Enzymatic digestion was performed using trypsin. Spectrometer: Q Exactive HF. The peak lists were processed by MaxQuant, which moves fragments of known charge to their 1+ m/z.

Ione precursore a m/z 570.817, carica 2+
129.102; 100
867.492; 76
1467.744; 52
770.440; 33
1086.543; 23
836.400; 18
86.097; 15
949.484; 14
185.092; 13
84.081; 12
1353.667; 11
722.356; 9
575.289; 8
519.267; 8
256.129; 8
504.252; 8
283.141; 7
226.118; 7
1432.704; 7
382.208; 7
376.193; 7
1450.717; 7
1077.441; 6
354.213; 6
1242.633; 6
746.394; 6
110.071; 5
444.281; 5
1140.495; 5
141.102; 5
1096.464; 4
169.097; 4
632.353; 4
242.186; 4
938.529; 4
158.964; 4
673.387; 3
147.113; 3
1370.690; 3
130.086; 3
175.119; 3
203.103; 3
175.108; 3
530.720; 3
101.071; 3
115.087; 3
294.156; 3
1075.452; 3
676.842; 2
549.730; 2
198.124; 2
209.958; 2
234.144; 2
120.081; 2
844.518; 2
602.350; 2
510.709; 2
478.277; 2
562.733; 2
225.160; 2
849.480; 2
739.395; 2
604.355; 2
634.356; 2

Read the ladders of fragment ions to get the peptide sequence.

Precursor (2+) at m/z 570.817: neutral mass 1139.619 Da.

Take water plus a proton (19.018) as the start and read the y series from the C-terminus:
y1 147.113: +128.095 = K
y2 234.144: +87.031 = S
y4 444.281: +210.137 = a gap (could be L/I + P, in either order)
y6 602.350: +158.069 = a gap (could be A + S, or G + T, in either order)
y7 673.387: +71.037 = A
y8 770.440: +97.053 = P
y9 867.492: +97.052 = P
y10 938.529: +71.037 = A
Final y -> MH+: 202.10 = perhaps T + T

Partial sequence: (202.10 Da)APPA(158.069 Da)(210.137 Da)SK.

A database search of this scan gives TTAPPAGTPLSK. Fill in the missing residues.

202.10 Da is TT, whose residues add up to 202.095.
158.069 Da is GT, whose residues add up to 158.069.
210.137 Da is PL, whose residues add up to 210.137.
Calculated mass 1139.619 Da; observed 1139.619 Da.

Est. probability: 99%
Peak labels: immonium K-NH3 at 84.081 | immonium L/I at 86.097 | y1-H2O at 129.102 | y1-NH3 at 130.086 | y1 at 147.113 | a2 at 175.108 | b2-H2O at 185.092 | b2 at 203.103 | internal PAG at 226.118 | y2 at 234.144 | b3-H2O at 256.129 | y4 at 444.281 | y6 at 602.350 | y7 at 673.387 | y8 at 770.440 | y9-H2O at 849.480 | y9 at 867.492 | y10 at 938.529